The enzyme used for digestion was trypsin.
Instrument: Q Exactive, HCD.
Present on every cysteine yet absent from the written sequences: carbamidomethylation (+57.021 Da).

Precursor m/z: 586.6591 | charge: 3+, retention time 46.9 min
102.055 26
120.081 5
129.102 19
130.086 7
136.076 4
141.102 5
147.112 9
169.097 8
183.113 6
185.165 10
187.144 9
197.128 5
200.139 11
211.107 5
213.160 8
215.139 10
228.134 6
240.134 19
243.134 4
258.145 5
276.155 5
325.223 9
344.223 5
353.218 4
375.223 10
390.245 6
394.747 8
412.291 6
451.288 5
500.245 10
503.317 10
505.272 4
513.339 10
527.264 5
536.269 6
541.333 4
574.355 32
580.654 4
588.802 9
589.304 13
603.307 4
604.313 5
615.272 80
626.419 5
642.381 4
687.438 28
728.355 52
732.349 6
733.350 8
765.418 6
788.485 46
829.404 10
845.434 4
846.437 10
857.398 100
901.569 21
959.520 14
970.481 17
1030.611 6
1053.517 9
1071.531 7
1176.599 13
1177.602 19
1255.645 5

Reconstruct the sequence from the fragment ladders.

The neutral mass is 1756.955 Da for the 3+ precursor at m/z 586.6591.

With water plus a proton (19.018) as the starting point, the y ladder from the C-terminus reads:
y1 147.112: +128.094 = K
y2 276.155: +129.043 = E
y3 375.223: +99.068 = V
y4 503.317: +128.094 = K
y5 574.355: +71.038 = A
y6 687.438: +113.083 = L/I
y7 788.485: +101.047 = T
y8 901.569: +113.084 = L/I
y9 1030.611: +129.042 = E
MH+ - last y ion: 727.35 = residues left unassigned

b ions read from the N-terminal end; the starting point is a proton (1.007):
b 500.245: +499.238 = residues left unassigned
b 615.272: +115.027 = D
b 728.355: +113.083 = L/I
b 857.398: +129.043 = E
b 970.481: +113.083 = L/I
b 1071.531: +101.050 = T
b 1255.645: +184.114 = perhaps A + L/I (order unknown)

Sequence with mass gaps: {499.238}DLELTLAKVEK. Leu and Ile weigh the same, so both are written L.

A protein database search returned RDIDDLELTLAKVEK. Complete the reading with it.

RDID accounts for the 499.238 gap (calc. 499.239).
Calculated mass 1756.957 Da; observed 1756.955 Da.

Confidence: 99%
Explained peaks: y1 (147.112), y2 (276.155), y3 (375.223), y4 (503.317), y5 (574.355), y6 (687.438), y6^2 (344.223), y7 (788.485), y7^2 (394.747), y8 (901.569), y8^2 (451.288), y9 (1030.611), b4 (500.245), b5 (615.272), b6 (728.355), b7 (857.398), b8 (970.481), b9 (1071.531), b9^2 (536.269), b11 (1255.645), y1-18 (129.102), y1-17 (130.086), y2-18 (258.145), b9-18 (1053.517), b9-18^2 (527.264), a7 (829.404), p-18^3 (580.654), int. LT-28 (187.144), int. LT-18 (197.128), int. AK (200.139), int. LT (215.139), int. LE (243.134), int. LAKV (412.291), Imm-E (102.055)